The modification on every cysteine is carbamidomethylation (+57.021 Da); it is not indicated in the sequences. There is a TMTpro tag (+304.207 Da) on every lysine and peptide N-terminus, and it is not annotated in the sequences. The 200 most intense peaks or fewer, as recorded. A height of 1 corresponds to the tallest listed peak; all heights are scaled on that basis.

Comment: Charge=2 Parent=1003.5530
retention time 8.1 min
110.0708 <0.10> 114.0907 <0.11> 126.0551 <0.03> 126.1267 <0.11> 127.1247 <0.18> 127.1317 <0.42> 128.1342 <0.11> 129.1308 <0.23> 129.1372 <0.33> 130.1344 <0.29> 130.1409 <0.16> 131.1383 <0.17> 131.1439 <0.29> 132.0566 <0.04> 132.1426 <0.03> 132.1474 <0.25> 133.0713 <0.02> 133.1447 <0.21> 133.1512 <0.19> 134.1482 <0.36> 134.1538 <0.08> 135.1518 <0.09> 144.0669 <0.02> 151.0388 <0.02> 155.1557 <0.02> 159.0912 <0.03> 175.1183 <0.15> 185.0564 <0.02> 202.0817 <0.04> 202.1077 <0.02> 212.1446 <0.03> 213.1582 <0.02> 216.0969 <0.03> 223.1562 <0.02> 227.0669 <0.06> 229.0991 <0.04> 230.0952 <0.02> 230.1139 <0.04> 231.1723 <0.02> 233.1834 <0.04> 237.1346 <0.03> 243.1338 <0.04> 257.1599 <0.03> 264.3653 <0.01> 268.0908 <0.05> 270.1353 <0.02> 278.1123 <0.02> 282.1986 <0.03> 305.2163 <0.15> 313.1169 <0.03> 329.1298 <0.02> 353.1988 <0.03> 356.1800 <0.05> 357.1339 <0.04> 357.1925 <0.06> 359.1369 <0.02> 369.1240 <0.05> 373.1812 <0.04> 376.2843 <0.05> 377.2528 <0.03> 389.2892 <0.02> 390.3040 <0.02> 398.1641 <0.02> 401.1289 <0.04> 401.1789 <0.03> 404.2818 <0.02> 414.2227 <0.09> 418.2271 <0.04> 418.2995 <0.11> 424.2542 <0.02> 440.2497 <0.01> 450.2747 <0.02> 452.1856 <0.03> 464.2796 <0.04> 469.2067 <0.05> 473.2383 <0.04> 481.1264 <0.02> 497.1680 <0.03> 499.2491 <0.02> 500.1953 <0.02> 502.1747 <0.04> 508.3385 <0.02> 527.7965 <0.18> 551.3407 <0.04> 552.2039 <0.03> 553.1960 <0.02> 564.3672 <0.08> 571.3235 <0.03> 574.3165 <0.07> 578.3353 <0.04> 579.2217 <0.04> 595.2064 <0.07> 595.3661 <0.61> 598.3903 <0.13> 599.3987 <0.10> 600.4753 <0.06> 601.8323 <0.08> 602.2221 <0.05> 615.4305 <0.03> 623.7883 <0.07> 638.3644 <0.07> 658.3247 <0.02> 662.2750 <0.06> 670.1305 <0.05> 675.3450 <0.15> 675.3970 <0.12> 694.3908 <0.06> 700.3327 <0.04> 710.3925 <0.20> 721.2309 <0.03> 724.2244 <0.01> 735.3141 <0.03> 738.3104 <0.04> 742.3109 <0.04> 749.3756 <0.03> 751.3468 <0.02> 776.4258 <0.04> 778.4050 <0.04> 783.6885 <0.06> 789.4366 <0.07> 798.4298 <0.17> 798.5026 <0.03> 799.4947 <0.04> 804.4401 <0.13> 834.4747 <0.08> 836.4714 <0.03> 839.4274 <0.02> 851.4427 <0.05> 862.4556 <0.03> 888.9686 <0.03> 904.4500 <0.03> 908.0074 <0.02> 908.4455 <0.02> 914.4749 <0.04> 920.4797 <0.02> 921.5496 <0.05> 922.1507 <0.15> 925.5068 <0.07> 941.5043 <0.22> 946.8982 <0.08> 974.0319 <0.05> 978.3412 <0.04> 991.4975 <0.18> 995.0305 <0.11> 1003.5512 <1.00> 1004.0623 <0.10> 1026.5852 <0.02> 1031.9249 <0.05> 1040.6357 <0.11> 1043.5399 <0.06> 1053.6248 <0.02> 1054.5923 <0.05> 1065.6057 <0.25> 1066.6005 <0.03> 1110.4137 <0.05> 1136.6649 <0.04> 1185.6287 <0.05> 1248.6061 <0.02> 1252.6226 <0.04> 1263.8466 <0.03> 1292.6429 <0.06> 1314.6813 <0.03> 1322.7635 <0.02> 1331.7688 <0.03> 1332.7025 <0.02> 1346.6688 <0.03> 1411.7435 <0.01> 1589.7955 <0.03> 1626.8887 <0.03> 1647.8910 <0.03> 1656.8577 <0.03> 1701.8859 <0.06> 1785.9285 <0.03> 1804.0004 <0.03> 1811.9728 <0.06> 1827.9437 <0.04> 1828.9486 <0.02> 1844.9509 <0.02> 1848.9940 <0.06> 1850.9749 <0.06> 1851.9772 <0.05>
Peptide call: LEQEHLLEDIAHVR
ID confidence: 99%
Close rivals: n/a
Mods: only the fixed ones | Theoretical neutral mass: 2005.0917 Da | Explained intensity: 55% | Cleavages seen: 10 of 13 | From protein: Neurofilament heavy polypeptide (NEFH, P12036) | Measured neutral mass: 2005.091 Da | Order taken from the database: E2-Q3, I10-A11, H12-V13
Peak labels:
H immonium	110.0708
reporter ion	126.1267
reporter ion	127.1247
reporter ion	127.1317
reporter ion	128.1342
reporter ion	129.1308
reporter ion	129.1372
reporter ion	130.1344
reporter ion	130.1409
reporter ion	131.1383
reporter ion	131.1439
reporter ion	132.1426
reporter ion	132.1474
reporter ion	133.1447
reporter ion	133.1512
reporter ion	134.1482
reporter ion	134.1538
reporter ion	135.1518
y1	175.1183
y2-NH3	257.1599
whole tag	305.2163
a1	390.3040
b1	418.2995
y5-NH3	578.3353
y5	595.3661
y10^2	601.8323
b3	675.3970
y6	710.3925
b11-H2O^2	789.4366
b11^2	798.4298
b4	804.4401
y7	839.4274
b5	941.5043
p-NH3^2	995.0305
p^2	1003.5512
a6	1026.5852
b6	1054.5923
y9	1065.6057
y9 isotope	1066.6005
y10-NH3	1185.6287
y11-NH3	1314.6813
b9	1411.7435

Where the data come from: Sampled organism(s): Homo sapiens. Sample conditions: run type: fraction series; material: spinal cord tissue; extract: high-pH reversed-phase peptide fraction; fraction: 60. The protease here was trypsin. The instrument was Orbitrap Astral, and the fragmentation method was HCD.